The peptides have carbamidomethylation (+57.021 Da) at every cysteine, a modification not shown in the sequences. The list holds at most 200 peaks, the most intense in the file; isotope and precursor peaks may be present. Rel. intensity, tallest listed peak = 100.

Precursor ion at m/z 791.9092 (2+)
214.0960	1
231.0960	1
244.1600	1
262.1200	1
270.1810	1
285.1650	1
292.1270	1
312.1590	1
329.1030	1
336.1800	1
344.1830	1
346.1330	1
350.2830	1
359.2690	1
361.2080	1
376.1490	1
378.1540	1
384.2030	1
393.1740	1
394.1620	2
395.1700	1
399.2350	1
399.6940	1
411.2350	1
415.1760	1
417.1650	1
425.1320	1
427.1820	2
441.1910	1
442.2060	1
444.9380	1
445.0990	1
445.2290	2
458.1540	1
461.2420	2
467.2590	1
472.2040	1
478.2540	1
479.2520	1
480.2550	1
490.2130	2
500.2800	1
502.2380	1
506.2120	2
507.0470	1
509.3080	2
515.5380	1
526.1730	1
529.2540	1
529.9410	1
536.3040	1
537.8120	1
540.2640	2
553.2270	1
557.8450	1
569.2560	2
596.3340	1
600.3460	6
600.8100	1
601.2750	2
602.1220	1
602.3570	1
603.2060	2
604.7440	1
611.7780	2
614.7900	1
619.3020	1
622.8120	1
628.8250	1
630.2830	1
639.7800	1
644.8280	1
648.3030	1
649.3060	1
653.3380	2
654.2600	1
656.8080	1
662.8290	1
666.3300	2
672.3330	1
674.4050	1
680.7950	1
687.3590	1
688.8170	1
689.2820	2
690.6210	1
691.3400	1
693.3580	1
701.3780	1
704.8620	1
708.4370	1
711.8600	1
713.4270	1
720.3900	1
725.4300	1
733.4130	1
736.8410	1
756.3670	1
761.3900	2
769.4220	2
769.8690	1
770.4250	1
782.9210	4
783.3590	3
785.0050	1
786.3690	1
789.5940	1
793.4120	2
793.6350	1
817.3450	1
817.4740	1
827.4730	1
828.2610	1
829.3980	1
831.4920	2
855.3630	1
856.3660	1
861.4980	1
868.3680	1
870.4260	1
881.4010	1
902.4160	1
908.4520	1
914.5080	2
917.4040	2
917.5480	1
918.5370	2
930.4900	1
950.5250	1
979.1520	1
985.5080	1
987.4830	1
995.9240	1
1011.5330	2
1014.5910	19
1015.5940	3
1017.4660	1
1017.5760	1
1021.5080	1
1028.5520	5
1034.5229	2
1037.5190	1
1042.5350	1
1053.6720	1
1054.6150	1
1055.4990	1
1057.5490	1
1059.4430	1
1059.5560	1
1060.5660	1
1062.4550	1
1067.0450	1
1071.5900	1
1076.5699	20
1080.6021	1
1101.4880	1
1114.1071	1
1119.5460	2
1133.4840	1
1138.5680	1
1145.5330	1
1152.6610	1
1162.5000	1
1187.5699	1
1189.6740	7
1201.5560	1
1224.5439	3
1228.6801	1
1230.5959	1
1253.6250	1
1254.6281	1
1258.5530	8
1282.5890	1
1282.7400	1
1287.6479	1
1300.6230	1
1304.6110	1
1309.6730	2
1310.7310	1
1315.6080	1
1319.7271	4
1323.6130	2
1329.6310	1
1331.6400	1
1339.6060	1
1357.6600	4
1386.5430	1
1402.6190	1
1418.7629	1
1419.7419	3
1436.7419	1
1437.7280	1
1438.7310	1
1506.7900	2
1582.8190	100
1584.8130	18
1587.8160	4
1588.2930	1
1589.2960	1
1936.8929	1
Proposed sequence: YTELPYGREDVLK (90%)
Modified residues: none
Elemental formula: C72H111N17O23
Monoisotopic mass: 1581.8039 Da
Precursor error: -0.0 ppm
Explained intensity: 11%
Cleavages seen: 5 of 12
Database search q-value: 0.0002
Species: Homo sapiens
Assigned peaks: 359.2690 (y(3)); 376.1490 (b(3)-H2O); 394.1620 (b(3)); 701.3780 (y(12)-H2O 2+); 1059.5560 (y(9)-NH3); 1060.5660 (y(9)-NH3 isotope); 1076.5699 (y(9)); 1189.6740 (y(10)); 1224.5439 (b(10)); 1323.6130 (b(11)); 1419.7419 (y(12))

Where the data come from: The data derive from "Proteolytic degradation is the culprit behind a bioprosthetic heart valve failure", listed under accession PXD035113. Species: Homo sapiens. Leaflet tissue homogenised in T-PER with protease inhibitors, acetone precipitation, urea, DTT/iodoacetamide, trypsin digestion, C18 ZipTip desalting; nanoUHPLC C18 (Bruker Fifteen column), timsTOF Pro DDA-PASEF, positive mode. Digestion enzyme: trypsin.